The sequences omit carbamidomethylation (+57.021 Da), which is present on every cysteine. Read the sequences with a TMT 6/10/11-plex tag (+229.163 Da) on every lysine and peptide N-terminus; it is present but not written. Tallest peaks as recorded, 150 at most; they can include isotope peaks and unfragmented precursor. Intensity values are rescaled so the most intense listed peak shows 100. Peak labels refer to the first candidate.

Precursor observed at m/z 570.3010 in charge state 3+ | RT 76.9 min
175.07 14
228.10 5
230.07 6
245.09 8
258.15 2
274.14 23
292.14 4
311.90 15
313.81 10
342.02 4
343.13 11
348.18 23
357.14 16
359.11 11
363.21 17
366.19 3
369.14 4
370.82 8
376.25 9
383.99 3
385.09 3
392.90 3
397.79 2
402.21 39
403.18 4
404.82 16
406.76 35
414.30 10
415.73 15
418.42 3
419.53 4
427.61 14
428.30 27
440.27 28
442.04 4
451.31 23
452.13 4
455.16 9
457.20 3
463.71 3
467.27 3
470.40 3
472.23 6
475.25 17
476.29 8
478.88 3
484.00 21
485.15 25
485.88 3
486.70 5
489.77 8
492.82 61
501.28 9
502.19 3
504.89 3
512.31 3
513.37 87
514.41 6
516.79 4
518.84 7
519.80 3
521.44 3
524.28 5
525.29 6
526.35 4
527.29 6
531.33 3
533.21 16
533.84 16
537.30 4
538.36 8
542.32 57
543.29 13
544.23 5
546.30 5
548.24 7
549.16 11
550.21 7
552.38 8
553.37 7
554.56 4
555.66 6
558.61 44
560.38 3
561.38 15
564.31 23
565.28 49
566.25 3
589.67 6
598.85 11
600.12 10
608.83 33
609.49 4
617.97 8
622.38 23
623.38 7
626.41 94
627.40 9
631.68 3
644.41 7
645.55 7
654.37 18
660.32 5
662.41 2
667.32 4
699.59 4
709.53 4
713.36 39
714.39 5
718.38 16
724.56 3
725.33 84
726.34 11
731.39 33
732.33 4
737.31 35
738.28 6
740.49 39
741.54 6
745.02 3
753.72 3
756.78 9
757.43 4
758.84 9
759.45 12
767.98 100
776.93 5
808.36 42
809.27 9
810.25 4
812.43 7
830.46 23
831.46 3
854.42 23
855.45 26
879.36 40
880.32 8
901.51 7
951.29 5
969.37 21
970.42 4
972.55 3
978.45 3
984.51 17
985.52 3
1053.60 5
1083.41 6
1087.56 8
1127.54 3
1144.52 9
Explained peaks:
y1+	175.07
y6++	404.82
b6-H2O++	406.76
b2+	414.30
b6++	415.73
y7++	440.27
b7++	451.31
y3+	475.25
y8++	489.77
y9++	533.21
parent-H2O+++	564.31
b10-H2O++	608.83
b10++	617.97
y4+	622.38
y4+ M+1	623.38
b4+	644.41
b5-H2O+	713.36
b5-H2O+ M+1	714.39
b5+	731.39
b5+ M+1	732.33
y5+	737.31
y5+ M+1	738.28
b12-H2O++	758.84
b12++	767.98
y6+	808.36
y6+ M+1	809.27
b6+	830.46
b6+ M+1	831.46
y7+	879.36
y7+ M+1	880.32
b7+	901.51
b8+	972.55
y8+	978.45
b9+	1087.56
Sequence: ALETSVAADFYHR (confidence 0.99)
Modified residues: only the fixed ones
Chemical formula: C74[13C]4H118N19[15N]O23
Precursor mass error: +1.7 ppm
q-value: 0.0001
Taxon: Homo sapiens
Precursor neutral mass: 1707.881 Da
Order not fixed by the main ion series: A1-L2, E3-T4, Y11-H12

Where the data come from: Taxon: Homo sapiens. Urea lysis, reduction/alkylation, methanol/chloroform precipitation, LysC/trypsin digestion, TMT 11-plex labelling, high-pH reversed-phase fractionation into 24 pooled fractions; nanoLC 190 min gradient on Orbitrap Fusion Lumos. Conditions of this sample: run type: fraction series; strain: Jurkat; material: cells; health: T-cell acute lymphoblastic leukemia cell line; time: 4 hours; tmt channels: vehicle (DMSO) x3, ALV1 1 µM, ALV2 1 µM; fraction: 6. Proteolytic enzyme: trypsin. Run on Orbitrap Fusion Lumos, fragmented with CID. Fragment m/z values are accurate only to about 0.5.